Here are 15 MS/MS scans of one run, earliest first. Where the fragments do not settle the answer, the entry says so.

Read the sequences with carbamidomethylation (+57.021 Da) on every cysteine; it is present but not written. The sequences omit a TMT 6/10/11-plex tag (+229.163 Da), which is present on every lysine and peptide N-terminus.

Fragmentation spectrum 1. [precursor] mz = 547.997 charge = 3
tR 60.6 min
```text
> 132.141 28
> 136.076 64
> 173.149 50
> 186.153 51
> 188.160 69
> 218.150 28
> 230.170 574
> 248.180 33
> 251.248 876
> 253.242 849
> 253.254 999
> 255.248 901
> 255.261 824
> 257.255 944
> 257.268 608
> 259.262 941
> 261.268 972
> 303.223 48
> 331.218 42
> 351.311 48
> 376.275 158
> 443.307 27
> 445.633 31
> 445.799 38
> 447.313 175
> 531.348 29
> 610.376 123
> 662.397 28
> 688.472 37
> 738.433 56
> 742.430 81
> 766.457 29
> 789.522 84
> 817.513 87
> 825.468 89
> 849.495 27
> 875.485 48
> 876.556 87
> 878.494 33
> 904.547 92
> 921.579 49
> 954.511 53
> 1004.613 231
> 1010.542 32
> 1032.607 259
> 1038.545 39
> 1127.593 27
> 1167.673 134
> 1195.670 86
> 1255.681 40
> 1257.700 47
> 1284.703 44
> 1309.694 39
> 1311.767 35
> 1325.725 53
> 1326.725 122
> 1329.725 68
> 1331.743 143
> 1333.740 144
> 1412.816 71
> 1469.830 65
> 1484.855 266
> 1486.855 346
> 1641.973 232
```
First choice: TKESQYAK (probable)
Residues whose order the peaks leave open: none
Peak identities:
230.170 tag ion
1032.607 b5+
1641.973 precursor+
1004.613 a5+
447.313 y2+
376.275 y1+
1167.673 a6+
610.376 y3+
904.547 b4+
825.468 y5+
817.513 b3+
876.556 a4+
1195.670 b6+
789.522 a3+
136.076 immonium Y
738.433 y4+
954.511 y6+
303.223 a1+
331.218 b1+
688.472 b2+
1311.767 y7+

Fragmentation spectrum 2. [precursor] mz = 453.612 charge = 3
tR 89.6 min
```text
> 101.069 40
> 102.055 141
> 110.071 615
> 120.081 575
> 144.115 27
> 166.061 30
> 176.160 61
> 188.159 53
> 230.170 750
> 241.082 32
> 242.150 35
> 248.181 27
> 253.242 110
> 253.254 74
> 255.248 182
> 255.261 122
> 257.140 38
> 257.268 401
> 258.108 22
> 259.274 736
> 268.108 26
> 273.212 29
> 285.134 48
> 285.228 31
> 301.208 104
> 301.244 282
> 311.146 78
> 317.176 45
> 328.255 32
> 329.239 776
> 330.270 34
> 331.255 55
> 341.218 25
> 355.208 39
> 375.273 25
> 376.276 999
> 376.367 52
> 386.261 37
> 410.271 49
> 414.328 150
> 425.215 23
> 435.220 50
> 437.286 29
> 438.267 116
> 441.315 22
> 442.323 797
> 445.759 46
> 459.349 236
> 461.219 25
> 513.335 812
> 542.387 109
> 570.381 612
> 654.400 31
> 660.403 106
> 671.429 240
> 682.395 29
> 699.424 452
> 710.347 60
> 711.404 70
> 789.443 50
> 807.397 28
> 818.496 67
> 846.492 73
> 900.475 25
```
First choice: VIQEFHK (secure)
Residues whose order the peaks leave open: none
Peak identities:
376.276 y1+
513.335 y2+
442.323 b2+
329.239 b1+
230.170 tag ion
110.071 immonium H
570.381 b3+
120.081 immonium F
699.424 b4+
301.244 a1+
671.429 a4+
414.328 a2+
102.055 immonium E
542.387 a3+
660.403 y3+
846.492 b5+
818.496 a5+
789.443 y4+
285.134 int(FH)
101.069 immonium Q
257.140 int(FH-CO)
242.150 int(IQ)
682.395 b4-NH3+
900.475 y5-NH3+
258.108 int(QE)

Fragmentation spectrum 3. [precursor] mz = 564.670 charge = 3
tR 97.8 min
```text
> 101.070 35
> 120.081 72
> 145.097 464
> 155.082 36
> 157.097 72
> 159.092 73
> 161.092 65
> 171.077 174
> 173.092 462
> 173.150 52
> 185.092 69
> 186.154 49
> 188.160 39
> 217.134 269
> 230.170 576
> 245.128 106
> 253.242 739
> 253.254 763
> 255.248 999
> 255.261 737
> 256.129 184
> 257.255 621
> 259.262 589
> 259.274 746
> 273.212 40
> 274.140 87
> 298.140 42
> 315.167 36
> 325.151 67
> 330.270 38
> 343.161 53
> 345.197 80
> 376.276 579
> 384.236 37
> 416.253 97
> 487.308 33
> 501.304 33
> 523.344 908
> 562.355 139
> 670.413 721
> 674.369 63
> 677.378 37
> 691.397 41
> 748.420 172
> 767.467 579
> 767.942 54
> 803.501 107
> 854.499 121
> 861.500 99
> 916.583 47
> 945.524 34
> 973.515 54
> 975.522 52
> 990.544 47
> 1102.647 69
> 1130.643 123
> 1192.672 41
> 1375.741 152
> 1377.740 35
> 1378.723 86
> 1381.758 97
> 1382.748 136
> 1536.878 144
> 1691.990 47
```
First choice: DKELGEWK (probable)
Residues whose order the peaks leave open: none
Peak identities:
376.276 y1+
230.170 tag ion
748.420 y4+
562.355 y2+
1130.643 b6+
803.501 a3+
861.500 y5+
416.253 b3++
345.197 b1+
159.092 immonium W
1102.647 a6+
674.369 y3-NH3+
973.515 y6-NH3+
1691.990 precursor+
990.544 y6+
691.397 y3+
501.304 b5++

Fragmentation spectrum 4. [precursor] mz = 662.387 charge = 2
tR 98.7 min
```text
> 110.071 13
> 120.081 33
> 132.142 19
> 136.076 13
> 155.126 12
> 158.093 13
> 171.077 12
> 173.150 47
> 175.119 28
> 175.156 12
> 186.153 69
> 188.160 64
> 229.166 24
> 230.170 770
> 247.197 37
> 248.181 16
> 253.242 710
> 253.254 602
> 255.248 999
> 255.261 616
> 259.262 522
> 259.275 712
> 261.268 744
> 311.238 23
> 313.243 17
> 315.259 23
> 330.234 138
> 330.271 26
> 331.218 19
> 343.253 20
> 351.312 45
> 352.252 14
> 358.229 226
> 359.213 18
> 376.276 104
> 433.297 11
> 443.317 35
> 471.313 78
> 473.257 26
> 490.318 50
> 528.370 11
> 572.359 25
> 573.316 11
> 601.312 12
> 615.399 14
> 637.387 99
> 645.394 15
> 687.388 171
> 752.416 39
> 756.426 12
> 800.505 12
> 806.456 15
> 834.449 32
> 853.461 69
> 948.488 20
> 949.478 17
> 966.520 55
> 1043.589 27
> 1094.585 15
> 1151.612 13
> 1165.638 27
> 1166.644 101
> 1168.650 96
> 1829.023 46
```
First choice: QLTDFNK (probable)
Residues whose order the peaks leave open: none
Peak identities:
230.170 tag ion
358.229 b1+
687.388 b4+
330.234 a1+
376.276 y1+
637.387 y3+
471.313 b2+
853.461 y5+
490.318 y2+
752.416 y4+
443.317 a2+
120.081 immonium F
834.449 b5+
572.359 b3+
806.456 a5+

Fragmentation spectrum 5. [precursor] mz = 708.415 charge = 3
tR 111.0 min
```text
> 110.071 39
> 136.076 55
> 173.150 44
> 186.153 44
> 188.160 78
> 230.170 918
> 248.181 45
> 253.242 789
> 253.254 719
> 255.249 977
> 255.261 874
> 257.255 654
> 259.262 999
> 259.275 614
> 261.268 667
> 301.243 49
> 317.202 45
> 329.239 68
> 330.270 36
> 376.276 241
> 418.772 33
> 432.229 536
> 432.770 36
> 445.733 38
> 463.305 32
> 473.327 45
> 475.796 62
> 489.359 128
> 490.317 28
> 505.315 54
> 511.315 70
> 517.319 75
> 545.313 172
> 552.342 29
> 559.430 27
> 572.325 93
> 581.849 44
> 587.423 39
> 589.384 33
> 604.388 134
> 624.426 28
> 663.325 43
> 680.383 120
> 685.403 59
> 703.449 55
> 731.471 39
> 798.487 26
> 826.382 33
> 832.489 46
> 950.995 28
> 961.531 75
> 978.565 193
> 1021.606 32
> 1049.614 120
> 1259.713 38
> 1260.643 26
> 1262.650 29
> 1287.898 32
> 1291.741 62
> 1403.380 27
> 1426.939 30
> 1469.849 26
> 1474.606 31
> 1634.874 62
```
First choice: KYNNALEEVDLK (probable)
Residues whose order the peaks leave open: Y2-N3
Peak identities:
230.170 tag ion
376.276 y1+
978.565 b4+
604.388 y3+
489.359 y2+
1049.614 b5+
961.531 y6+
1291.741 b7+
1634.874 b10+
136.076 immonium Y
703.449 y4+
832.489 y5+
581.849 b6++
587.423 b1+
1259.713 y9+
432.770 b3++
559.430 a1+

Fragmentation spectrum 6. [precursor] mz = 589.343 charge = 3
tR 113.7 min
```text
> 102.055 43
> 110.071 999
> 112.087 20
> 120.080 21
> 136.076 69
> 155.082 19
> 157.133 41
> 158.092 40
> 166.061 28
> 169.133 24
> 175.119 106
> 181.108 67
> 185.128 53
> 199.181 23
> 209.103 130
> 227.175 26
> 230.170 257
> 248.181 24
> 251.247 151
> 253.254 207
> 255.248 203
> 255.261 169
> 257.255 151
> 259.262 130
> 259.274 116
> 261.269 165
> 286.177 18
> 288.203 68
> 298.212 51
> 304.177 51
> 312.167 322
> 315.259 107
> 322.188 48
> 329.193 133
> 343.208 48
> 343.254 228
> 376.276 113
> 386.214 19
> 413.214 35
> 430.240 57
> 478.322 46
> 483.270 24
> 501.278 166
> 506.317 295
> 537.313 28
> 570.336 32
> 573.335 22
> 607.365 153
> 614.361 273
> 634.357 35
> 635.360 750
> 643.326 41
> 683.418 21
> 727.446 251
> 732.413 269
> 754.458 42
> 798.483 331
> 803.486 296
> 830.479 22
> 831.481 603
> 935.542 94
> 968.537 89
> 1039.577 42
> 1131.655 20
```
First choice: LYEPVHAIIATPGR (secure)
Residues whose order the peaks leave open: P12-G13
Peak identities:
110.071 immonium H
635.360 b3+
831.481 b5+
798.483 y8+
312.167 y3-NH3+
803.486 a5+
506.317 b2+
614.361 y6+
732.413 b4+
230.170 tag ion
727.446 y7+
343.254 b1+
501.278 y5+
607.365 a3+
329.193 y3+
209.103 int(HA)
315.259 a1+
175.119 y1+
935.542 y9+
968.537 b6+
136.076 immonium Y
181.108 int(HA-CO)
430.240 y4+
185.128 int(AI)
298.212 int(AII)
322.188 int(HAI)
478.322 a2+
102.055 immonium E
1039.577 b7+
157.133 int(AI-CO)
158.092 y1-NH3+
413.214 y4-NH3+
227.175 int(II)
483.270 y5-H2O+
199.181 int(II-CO)
1131.655 y11+
112.087 immonium R-NH3
155.082 int(PG)
286.177 int(IAT)

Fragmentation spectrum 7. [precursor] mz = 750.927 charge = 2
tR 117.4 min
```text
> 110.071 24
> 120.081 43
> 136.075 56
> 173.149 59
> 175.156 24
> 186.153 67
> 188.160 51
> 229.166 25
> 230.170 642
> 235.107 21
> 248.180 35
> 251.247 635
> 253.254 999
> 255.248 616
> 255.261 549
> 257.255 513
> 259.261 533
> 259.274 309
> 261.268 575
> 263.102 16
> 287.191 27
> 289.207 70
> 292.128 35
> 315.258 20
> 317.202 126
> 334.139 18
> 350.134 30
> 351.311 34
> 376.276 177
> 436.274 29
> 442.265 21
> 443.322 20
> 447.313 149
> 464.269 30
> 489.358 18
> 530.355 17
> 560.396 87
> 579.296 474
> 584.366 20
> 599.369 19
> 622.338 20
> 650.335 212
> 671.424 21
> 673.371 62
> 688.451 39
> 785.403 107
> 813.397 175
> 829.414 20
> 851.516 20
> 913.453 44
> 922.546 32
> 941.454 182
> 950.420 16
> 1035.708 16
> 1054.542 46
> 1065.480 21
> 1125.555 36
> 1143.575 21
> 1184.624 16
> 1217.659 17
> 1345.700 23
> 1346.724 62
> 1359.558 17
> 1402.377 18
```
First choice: SFDAYQLAK (secure)
Residues whose order the peaks leave open: none
Peak identities:
230.170 tag ion
579.296 b3+
650.335 b4+
941.454 b6+
376.276 y1+
813.397 b5+
447.313 y2+
317.202 b1+
785.403 a5+
560.396 y3+
289.207 a1+
136.075 immonium Y
1054.542 b7+
120.081 immonium F
688.451 y4+
922.546 y6+
464.269 b2+
350.134 int(DAY)
436.274 a2+
671.424 y4-NH3+
622.338 a4+
851.516 y5+
334.139 int(FDA)

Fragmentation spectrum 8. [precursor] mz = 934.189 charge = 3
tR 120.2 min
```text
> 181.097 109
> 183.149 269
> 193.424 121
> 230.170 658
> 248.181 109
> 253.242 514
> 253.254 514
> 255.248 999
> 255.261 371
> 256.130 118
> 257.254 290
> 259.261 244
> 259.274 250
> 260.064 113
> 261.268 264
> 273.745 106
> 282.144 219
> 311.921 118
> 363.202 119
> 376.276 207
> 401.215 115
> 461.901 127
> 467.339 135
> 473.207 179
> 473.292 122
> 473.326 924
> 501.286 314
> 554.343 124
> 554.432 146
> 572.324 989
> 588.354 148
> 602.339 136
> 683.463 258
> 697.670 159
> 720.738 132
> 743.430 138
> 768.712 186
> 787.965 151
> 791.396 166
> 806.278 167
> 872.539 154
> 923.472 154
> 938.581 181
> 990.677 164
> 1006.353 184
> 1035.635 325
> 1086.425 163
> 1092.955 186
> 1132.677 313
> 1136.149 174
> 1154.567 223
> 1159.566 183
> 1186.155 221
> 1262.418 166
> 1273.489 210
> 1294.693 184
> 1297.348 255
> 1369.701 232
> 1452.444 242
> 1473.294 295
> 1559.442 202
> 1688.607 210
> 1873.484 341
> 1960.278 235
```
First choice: AEAAPASSTSGPIPTTPPPASPLPK (probable)
Residues whose order the peaks leave open: A1-E2, P5-G11, P12-I13, P14-T16, P19-S21, P22-L23
Peak identities:
572.324 b4+
473.326 y2+
230.170 tag ion
1035.635 y8+
501.286 b3+
1132.677 y9+
683.463 y4+
1369.701 b13+
1186.155 y23++
376.276 y1+
1159.566 b11+
938.581 y7+
473.292 a3+
363.202 int(PPPA)
256.130 int(PAS)

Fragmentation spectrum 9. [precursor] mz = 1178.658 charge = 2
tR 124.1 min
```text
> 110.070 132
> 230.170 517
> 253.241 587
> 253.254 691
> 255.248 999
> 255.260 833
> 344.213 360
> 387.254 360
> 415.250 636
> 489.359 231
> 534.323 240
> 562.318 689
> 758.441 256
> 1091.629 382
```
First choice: NAFPVIEQHPYNVEIK (probable)
Residues whose order the peaks leave open: P4-V5, I6-H9, P10-E14, I15-K16
Peak identities:
562.318 b3+
415.250 b2+
230.170 tag ion
1091.629 y7+
344.213 b1+
387.254 a2+
758.441 b5+
534.323 a3+
489.359 y2+
110.070 immonium H

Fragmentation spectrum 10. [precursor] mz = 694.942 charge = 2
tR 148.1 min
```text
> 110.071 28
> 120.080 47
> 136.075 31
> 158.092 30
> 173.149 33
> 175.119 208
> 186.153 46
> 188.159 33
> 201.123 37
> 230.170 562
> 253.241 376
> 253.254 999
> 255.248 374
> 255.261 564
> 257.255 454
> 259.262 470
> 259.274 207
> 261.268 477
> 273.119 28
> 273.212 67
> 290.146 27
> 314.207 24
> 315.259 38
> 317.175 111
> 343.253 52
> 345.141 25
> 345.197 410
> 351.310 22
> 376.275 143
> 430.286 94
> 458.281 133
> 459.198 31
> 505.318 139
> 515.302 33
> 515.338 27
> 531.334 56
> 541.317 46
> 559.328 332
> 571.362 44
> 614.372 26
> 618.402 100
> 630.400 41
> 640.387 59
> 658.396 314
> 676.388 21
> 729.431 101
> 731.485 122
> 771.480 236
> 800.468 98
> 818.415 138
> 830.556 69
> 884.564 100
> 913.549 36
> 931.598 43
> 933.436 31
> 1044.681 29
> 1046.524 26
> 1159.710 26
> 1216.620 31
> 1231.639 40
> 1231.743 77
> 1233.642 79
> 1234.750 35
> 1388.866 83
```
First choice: DLTVLLEK (secure)
Residues whose order the peaks leave open: none
Peak identities:
230.170 tag ion
345.197 b1+
559.328 b3+
658.396 b4+
771.480 b5+
376.275 y1+
505.318 y2+
458.281 b2+
731.485 y4+
884.564 b6+
618.402 y3+
430.286 a2+
1388.866 precursor+
830.556 y5+
640.387 b4-H2O+
531.334 a3+
541.317 b3-H2O+
931.598 y6+
630.400 a4+
1044.681 y7+
314.207 int(LTV)
Probable second peptide in the scan: LLDSAALWDR (2+, m/z 694.89): y1+ 175.119, y2+ 290.146, b3+ 571.362, b5+ 729.431, b6+ 800.468, y7+ 818.415, b7+ 913.549, y8+ 933.436, y9+ 1046.524

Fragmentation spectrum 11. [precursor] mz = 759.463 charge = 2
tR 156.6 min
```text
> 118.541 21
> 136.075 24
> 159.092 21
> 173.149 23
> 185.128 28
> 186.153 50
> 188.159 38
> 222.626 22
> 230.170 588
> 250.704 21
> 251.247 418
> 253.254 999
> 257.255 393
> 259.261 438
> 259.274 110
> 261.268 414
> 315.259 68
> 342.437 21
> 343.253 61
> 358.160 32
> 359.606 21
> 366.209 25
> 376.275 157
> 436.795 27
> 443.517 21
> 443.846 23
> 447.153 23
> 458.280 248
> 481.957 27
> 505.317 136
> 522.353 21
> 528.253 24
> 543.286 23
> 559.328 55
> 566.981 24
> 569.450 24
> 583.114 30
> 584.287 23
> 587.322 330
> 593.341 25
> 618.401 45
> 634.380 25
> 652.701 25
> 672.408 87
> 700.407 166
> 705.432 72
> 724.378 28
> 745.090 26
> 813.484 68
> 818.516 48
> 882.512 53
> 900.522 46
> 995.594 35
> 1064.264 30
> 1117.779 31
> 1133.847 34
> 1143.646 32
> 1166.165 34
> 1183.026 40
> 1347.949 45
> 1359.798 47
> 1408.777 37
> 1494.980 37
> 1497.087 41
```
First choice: LDEILSIEK (secure)
Residues whose order the peaks leave open: none
Peak identities:
230.170 tag ion
587.322 b3+
458.280 b2+
700.407 b4+
376.275 y1+
505.317 y2+
672.408 a4+
705.432 y4+
315.259 a1+
813.484 b5+
343.253 b1+
559.328 a3+
882.512 b6-H2O+
818.516 y5+
900.522 b6+
618.401 y3+
995.594 b7-H2O+
358.160 int(DEI)

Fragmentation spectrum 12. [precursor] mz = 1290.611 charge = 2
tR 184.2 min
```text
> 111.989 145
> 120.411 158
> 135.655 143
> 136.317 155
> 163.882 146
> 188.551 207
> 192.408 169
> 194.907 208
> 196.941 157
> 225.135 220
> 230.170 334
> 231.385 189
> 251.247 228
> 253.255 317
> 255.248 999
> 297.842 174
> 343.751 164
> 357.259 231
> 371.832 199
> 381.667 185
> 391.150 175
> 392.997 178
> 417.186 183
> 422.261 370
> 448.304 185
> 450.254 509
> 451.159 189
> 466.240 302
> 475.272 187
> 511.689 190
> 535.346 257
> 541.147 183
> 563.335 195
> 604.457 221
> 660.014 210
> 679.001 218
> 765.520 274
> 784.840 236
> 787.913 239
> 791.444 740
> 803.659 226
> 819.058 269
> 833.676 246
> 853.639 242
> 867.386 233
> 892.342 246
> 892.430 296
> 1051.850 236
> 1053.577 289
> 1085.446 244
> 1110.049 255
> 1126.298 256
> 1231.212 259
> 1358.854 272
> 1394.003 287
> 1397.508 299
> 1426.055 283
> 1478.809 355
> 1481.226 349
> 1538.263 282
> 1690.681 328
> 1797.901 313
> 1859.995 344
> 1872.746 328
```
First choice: GYILDVSQFCGEVSGSADFSGR (uncertain)
Peak identities:
791.444 b5+
450.254 b2+
422.261 a2+
230.170 tag ion
1690.681 y16+
466.240 y4+
535.346 a3+
563.335 b3+

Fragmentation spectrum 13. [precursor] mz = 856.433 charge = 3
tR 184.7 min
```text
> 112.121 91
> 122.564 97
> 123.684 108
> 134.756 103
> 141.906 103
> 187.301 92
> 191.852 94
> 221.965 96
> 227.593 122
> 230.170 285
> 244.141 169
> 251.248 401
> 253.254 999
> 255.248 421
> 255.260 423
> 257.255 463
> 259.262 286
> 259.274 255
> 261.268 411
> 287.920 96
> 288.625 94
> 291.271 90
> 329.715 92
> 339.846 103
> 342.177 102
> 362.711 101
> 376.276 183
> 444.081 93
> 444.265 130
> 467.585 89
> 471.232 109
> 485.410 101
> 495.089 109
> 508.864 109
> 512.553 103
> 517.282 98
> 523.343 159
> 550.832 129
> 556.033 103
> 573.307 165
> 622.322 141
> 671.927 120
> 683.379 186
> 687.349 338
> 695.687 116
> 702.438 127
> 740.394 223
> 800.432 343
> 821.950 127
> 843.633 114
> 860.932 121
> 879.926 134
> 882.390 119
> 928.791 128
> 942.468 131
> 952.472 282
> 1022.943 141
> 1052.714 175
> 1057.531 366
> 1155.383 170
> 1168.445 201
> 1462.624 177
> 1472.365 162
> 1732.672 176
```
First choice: DVENIEQIMNSLPDGCFK (secure)
Residues whose order the peaks leave open: D1-V2, E6-Q7, I8-L12, P13-D14
Peak identities:
1057.531 b7+
800.432 b5+
687.349 b4+
230.170 tag ion
952.472 y6+
740.394 y4+
683.379 y3+
376.276 y1+
573.307 b3+
523.343 y2+
444.265 b2+

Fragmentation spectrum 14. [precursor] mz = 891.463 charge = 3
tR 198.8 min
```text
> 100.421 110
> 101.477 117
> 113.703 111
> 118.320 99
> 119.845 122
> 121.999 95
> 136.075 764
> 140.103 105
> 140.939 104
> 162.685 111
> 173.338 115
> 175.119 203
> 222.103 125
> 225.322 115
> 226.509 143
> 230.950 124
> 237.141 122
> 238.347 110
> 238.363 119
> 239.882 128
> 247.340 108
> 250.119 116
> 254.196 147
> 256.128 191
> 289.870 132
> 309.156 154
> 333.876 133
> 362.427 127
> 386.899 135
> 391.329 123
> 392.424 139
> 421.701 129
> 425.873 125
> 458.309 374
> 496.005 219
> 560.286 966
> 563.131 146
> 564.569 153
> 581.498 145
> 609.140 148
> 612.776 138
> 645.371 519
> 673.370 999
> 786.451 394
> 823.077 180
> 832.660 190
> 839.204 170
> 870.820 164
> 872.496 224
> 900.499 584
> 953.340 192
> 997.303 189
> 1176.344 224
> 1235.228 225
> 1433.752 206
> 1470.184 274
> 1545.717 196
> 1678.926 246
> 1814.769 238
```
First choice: DTNLINYETGPTQYIFDVIAR (probable)
Residues whose order the peaks leave open: D1-N3, Y7-D17, V18-A20
Peak identities:
673.370 b4+
560.286 b3+
136.075 immonium Y
900.499 b6+
645.371 a4+
786.451 b5+
458.309 y4+
175.119 y1+
256.128 int(TGP)

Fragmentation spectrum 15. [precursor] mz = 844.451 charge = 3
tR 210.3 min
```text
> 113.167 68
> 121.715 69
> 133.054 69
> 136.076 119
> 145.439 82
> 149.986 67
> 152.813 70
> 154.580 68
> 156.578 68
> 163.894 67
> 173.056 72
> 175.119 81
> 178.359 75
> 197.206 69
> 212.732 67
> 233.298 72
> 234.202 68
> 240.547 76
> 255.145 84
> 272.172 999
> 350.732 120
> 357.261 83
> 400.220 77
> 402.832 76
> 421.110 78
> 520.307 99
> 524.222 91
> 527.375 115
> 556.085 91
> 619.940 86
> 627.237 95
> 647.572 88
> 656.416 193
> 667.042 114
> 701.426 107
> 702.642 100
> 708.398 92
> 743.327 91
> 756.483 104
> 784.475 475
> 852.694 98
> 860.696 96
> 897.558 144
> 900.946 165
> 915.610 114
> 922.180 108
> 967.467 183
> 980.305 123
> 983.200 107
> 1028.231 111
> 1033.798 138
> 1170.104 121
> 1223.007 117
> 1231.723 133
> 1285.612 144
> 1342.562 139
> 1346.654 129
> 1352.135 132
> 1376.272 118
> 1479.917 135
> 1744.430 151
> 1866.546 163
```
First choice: LLAEQLYENAMIGAGLLDDPR (probable)
Residues whose order the peaks leave open: L1-A3, Y7-D19
Peak identities:
272.172 y2+
784.475 b5+
656.416 b4+
897.558 b6+
136.076 immonium Y
527.375 b3+
756.483 a5+
255.145 y2-NH3+
175.119 y1+

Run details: Species of origin: Mytilus galloprovincialis. Recorded for this sample: material: oocytes; multiplexed conditions: seawater control, DMSO 1.5 M, ethylene glycol 1.5 M, each cryoprotectant with flash freezing or monitored slow freezing; fraction: 5. The enzyme used for digestion was trypsin. The instrument was LTQ Orbitrap Elite.